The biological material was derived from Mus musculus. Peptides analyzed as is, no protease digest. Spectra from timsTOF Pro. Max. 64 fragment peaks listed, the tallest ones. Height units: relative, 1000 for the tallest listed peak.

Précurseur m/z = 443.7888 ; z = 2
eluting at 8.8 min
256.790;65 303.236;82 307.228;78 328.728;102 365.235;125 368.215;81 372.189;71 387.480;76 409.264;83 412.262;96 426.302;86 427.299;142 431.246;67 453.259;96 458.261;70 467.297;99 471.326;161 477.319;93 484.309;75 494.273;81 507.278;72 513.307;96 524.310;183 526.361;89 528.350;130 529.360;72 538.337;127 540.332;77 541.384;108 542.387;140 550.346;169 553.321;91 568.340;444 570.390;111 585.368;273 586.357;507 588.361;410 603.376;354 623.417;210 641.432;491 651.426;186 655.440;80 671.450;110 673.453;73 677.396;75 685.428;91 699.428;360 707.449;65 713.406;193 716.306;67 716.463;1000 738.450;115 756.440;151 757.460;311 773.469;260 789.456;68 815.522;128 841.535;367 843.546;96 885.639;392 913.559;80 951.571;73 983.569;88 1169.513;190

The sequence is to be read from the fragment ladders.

The neutral mass of the precursor (m/z 443.7888, 2+) is 885.563 Da.

Here is the y series, read from the C-terminus and starting from water plus a proton (19.018):
y 588.361: +569.343 = residues not identified by this step
y 716.463: +128.102 = K
y 815.522: +99.059 = V
Interval from the last y ion to the full peptide (MH+): 71.05 = A

b-ion ladder, read starting at the N-terminus, from a single proton (1.007):
b 427.299: +426.292 = residues not identified by this step
b 528.350: +101.051 = T
b 641.432: +113.082 = L/I
(MH+ - H2O) less the final b ion: 227.13 = a gap, perhaps A + R, or L/I + N, or Q + V

b 427.299 plus y 588.361 differs from the neutral mass plus two protons by 128.08 = K

These steps get as far as AVKKTL<gap 227.13>, leaving the gaps open. L is written for L/I.

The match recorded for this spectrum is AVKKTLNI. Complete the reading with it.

Gap 227.13 -> NI (227.127)
Total: 885.565 Da calculated, 885.563 Da from the precursor.

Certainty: secure, 99%
Labelled peaks:
  427.30 b4
  471.33 int KKTL
  528.35 b5
  588.36 y5
  623.42 b6-18
  641.43 b6
  699.43 y6-17
  716.46 y6
  738.45 b7-17
  815.52 y7